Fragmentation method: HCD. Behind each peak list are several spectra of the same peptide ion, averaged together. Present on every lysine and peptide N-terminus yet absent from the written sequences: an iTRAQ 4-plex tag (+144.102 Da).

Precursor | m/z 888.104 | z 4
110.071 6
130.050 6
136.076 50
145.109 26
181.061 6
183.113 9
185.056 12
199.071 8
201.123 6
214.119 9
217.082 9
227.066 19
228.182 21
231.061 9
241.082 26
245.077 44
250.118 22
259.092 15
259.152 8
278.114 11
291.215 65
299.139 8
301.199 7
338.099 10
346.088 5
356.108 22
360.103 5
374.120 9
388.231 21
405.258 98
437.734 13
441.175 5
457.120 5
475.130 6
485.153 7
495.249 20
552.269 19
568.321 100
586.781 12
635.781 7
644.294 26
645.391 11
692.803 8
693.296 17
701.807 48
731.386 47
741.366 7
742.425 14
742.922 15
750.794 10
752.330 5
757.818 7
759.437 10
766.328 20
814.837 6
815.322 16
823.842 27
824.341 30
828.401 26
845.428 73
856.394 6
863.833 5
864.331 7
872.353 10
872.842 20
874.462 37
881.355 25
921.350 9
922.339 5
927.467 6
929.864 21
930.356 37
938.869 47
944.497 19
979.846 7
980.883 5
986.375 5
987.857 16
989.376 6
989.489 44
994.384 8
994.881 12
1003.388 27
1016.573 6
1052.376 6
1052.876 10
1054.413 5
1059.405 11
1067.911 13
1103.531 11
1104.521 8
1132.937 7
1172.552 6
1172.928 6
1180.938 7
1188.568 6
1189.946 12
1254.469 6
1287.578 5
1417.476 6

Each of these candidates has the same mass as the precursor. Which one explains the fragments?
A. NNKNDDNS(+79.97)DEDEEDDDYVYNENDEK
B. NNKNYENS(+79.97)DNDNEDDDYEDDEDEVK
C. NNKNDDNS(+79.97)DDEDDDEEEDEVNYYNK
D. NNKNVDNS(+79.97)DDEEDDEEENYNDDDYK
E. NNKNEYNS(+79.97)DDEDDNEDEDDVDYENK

Answer: C (NNKNDDNS(+79.97)DDEDDDEEEDEVNYYNK). Matches among the b and y ions: 15 for A, 6 for B, 20 for C, 4 for D and 12 for E.

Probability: 0.99
Labelled peaks:
- imm(Y), 136.076
- cleaved tag, 145.109
- internal-VN, 214.119
- internal-DE-CO, 217.082
- internal-DE-H2O, 227.066
- internal-DD, 231.061
- internal-EE-H2O, 241.082
- internal-DE, 245.077
- internal-NY-CO, 250.118
- internal-EE, 259.092
- b1, 259.152
- internal-NY, 278.114
- y1, 291.215
- internal-DDD, 346.088
- internal-DEE-H2O, 356.108
- internal-DDE, 360.103
- internal-DEE, 374.120
- y2-NH3, 388.231
- y2, 405.258
- b5++, 437.734
- internal-NYY, 441.175
- internal-DDED, 475.130
- b6++, 495.249
- b7++, 552.269
- y3, 568.321
- b8-H3PO4++, 586.781
- b9-H3PO4++, 644.294
- b3, 645.391
- b10-H3PO4++, 701.807
- y4, 731.386
- b10++, 750.794
- b4, 759.437
- b11-H3PO4++, 766.328
- b11++, 815.322
- b12-H3PO4++, 823.842
- b12-H3PO4++ isotope, 824.341
- y5-NH3, 828.401
- y5, 845.428
- b12-H2O++, 863.833
- b12-H2O++ isotope, 864.331
- b5, 874.462
- b13-H3PO4++, 881.355
- b13-H2O++, 921.350
- y6-NH3, 927.467
- b14-H3PO4++, 938.869
- y6, 944.497
- b14++, 987.857
- b6, 989.489
- b15-H3PO4++, 1003.388
- b15++, 1052.376
- b15++ isotope, 1052.876
- b16-H3PO4++, 1067.911
- b7, 1103.531
- b7 isotope, 1104.521
- b8-H3PO4, 1172.552
- y8, 1188.568
- b18-H3PO4++, 1189.946
- b19-H3PO4++, 1254.469
- b9-H3PO4, 1287.578